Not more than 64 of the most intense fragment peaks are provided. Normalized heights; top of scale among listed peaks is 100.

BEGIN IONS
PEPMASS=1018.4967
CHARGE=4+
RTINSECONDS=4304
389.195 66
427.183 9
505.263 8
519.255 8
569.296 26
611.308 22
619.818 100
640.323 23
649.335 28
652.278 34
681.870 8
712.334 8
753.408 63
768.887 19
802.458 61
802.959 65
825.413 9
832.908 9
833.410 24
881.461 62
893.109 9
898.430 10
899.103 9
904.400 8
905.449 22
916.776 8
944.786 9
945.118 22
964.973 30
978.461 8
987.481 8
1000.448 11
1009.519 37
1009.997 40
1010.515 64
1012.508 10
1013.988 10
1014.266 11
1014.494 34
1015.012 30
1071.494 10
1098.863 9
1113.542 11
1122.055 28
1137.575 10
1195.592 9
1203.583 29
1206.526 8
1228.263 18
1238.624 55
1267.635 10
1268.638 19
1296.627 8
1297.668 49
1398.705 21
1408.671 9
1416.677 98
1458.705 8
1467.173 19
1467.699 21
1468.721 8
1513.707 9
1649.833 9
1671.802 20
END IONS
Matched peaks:
* 1297.668 = y12
* 649.335 = y12(2+)
* 1398.705 = y13 +T
* 1671.802 = y16 +SAD
* 964.973 = y19(2+) +GTV
* 1014.494 = y20(2+) +V
* 1122.055 = y22(2+) +SQ
* 1203.583 = y23(2+) +Y
* 1416.677 = y27(2+)
* 944.786 = y27(3+)
* 1467.173 = y28(2+) +T
* 978.461 = y28(3+)
* 1195.592 = y34(3+)
* 389.195 = b3 +RMT
* 640.323 = b6 +PPG
* 753.408 = b7 +I
* 881.461 = b8 +Q
* 1009.519 = b9 +Q
* 505.263 = b9(2+)
* 1137.575 = b10 +Q
* 569.296 = b10(2+)
* 1238.624 = b11 +T
* 619.818 = b11(2+)
* 832.908 = b15(2+)
* 1113.542 = b31(3+)
* 1458.705 = y28-17(2+)
* 611.308 = b11-17(2+)
* 1013.988 = precursor-17(4+)
* 427.183 = internal PDDV
* 833.410 = b15(2+)+i
* 945.118 = y27(3+)+i
* 1010.515 = b9+i
Candidates, best first: {"RMTPPGIQQQTPDDVYSQVGTVSADTPPPHHGLQTSVQ with an M+1 precursor": "90%"}
Modifications: none; Calculated monoisotopic mass: 4068.9600 Da; Matched intensity: 66%; Bonds covered: 16 of 37; Source protein: POU domain, class 3, transcription factor 3 (POU3F3, P20264); Position in protein: 463-500; Order taken from the database: R1-T3, P5-G6, P12-V15, S17-Q18, G20-V22, S23-D25, P27-H31, G32-Q38

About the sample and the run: The sample comes from Homo sapiens. Conditions of this sample: strain: U2OS; treatment: hydroxyurea; time: 2 h; extract: His10-SUMO-2 conjugate purification (denaturing). Fragmentation: HCD.